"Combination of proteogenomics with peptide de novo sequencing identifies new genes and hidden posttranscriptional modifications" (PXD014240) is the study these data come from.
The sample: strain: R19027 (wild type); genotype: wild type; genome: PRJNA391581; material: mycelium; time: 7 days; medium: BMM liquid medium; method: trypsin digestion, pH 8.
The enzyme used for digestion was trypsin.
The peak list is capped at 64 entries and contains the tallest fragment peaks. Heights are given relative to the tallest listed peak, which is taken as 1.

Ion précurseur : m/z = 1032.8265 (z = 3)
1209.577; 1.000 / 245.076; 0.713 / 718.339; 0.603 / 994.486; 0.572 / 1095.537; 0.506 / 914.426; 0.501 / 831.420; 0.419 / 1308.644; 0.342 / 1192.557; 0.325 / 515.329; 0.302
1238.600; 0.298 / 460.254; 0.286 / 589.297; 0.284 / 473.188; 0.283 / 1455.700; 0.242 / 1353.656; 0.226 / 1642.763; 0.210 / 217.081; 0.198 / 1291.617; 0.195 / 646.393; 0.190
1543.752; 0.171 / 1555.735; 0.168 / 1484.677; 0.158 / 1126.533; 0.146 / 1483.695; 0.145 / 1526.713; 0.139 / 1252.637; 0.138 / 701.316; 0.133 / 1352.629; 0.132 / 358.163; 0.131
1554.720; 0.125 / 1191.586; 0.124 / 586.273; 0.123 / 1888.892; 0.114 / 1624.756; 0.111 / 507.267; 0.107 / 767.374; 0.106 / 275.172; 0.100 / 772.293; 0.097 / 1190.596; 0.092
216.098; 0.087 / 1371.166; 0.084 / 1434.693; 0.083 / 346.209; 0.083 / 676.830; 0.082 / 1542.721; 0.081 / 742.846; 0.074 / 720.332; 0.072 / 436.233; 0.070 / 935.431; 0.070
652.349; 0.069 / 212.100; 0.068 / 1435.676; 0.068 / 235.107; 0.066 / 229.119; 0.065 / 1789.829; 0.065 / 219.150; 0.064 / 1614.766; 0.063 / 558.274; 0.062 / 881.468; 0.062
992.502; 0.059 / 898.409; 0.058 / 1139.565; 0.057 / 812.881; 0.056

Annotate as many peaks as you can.
- 275.17: y2 +QK
- 346.21: y3 +A
- 460.25: y4 +N
- 589.30: y5 +E
- 718.34: y6 +E
- 831.42: y7 +I
- 994.49: y8 +Y
- 1095.54: y9 +T
- 1209.58: y10 +N
- 1308.64: y11 +V
- 1455.70: y12 +F
- 1542.72: y13 +S
- 245.08: b2 +DE
- 358.16: b3 +L
- 473.19: b4 +D
- 586.27: b5 +L
- 914.43: b8 +DGR
- 1238.60: b11 +PNL
- 1352.63: b12 +N
- 676.83: b12^2
- 1483.70: b13 +M
- 1554.72: b14 +A
- 701.32: y6-17
- 1191.59: y10-18
- 1192.56: y10-17
- 1291.62: y11-17
- 1624.76: b15-17
- 812.88: b15-17^2
- 935.43: b17-18^2
- 217.08: a2
- 558.27: a5
- 216.10: int(NT)
- 229.12: int(LD)
- 235.11: int(SF)
- 1555.74: b14 iso1

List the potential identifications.
DELDLDGRPNLNMASFVNTYIEENAQK
Assignment confidence: high, 99%

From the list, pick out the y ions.
y2, y3, y4, y5, y6, y7, y8, y9, y10, y11, y12 and y13.

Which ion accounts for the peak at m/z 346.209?
The peak at m/z 346.209 comes from y3, that is, the last 3 residues (AQK), charge 1+.

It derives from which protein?
Glutamate decarboxylase (SMACR_01357, A0A8S8ZUT5), residues 68 to 94.